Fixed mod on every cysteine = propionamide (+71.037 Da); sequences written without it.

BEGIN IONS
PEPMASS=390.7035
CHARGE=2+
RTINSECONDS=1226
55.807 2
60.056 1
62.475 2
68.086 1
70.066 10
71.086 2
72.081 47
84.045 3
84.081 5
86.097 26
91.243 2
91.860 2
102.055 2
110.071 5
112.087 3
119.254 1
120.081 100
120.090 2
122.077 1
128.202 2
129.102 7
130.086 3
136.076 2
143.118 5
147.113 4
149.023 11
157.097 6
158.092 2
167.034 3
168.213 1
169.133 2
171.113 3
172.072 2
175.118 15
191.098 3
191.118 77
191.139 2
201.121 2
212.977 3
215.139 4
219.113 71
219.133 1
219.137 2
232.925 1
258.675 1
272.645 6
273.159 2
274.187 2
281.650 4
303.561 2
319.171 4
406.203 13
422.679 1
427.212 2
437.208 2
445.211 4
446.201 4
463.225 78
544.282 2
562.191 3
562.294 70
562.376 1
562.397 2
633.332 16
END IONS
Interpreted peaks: immonium V (72.081), immonium R-NH3 (112.087), immonium F (120.081), internal VG-CO (129.102), internal AV-CO (143.118), internal VG (157.097), y1-NH3+ (158.092), internal AV (171.113), y1+ (175.118), a2+ (191.118), b2+ (219.113), y6-H2O++ (272.645), y6++ (281.650), y3+ (319.171), y4+ (406.203), y5-H2O+ (445.211), y5-NH3+ (446.201), y5+ (463.225), y6-H2O+ (544.282), y6+ (562.294), y7+ (633.332)
Putative peptide: FAVGSGSR
P(correct): 99%
Alternatives: -
Modifications: none; Elemental formula: C33H53N11O11; Mass error: -0.2 ppm; Explained intensity: 80%; Bond coverage: 6 of 7; Neutral mass: 779.392 Da

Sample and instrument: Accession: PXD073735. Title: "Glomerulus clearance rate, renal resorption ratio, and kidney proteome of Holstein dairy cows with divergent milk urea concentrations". The sample material stems from Bos taurus. Sample details: strain: German Holstein; material: kidney cortex and medulla; medium: total mixed ration, 15% crude protein. The protease used was trypsin. Spectrometer: Q Exactive HF.